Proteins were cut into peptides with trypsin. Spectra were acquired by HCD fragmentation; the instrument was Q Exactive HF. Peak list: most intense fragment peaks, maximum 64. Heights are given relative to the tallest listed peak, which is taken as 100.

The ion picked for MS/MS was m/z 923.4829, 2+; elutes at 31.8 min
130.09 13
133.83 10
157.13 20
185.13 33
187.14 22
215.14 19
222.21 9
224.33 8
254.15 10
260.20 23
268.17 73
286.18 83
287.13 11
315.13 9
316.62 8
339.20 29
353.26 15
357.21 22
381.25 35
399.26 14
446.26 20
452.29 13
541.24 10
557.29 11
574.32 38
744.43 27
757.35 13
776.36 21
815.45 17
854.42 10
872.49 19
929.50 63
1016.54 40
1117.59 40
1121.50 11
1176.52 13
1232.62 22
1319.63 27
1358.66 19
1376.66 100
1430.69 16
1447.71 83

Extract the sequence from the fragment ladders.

A neutral mass of 1844.951 Da follows from the precursor at m/z 923.4829 with charge 2+.

y series, read from the C-terminus, starting from water plus a proton (19.018):
y2 260.20: +241.18 = possibly K + L/I (order not shown)
y 446.26: +186.06 = possibly W, or A + D, or E + G (order not shown)
y 574.32: +128.06 = Q
y 744.43: +170.11 = possibly A + V, or G + L/I (order not shown)
y 815.45: +71.02 = A
y 872.49: +57.04 = G
y 929.50: +57.01 = G
y 1016.54: +87.04 = S
y 1117.59: +101.05 = T
y 1232.62: +115.03 = D
y 1319.63: +87.01 = S
y 1376.66: +57.03 = G
y 1447.71: +71.05 = A
The gap from the last y ion to the whole peptide (MH+) is 398.25, which corresponds to a gap that this step does not resolve

The b-ion series, read from the N-terminus, with a start of 1.007 (one proton):
b2 185.13: +184.12 = possibly A + L/I (order not shown)
b3 286.18: +101.05 = T
b4 399.26: +113.08 = L/I

These singly charged ions give only part of the sequence: {184.12}TLAGSDTSGGA{170.11}Q{186.06}{241.18}. Any L could be I.

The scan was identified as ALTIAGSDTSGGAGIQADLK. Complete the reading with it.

Gap 184.12 -> AL (184.121)
Gap 170.11 -> GI (170.106)
Gap 186.06 -> AD (186.064)
Gap 241.18 -> LK (241.179)
Peptide mass: 1844.948 Da (calculated).

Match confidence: 99%
Explained peaks:
260.20	y2+
446.26	y4+
574.32	y5+
744.43	y7+
815.45	y8+
872.49	y9+
929.50	y10+
1016.54	y11+
1117.59	y12+
1232.62	y13+
1319.63	y14+
1376.66	y15+
1447.71	y16+
185.13	b2+
286.18	b3+
399.26	b4+
130.09	y1-NH3+
357.21	y3-H2O+
557.29	y5-NH3+
1358.66	y15-H2O+
1430.69	y16-NH3+
268.17	b3-H2O+
381.25	b4-H2O+
452.29	b5-H2O+
157.13	a2+
187.14	int. LT-CO
215.14	int. LT
315.13	int. QAD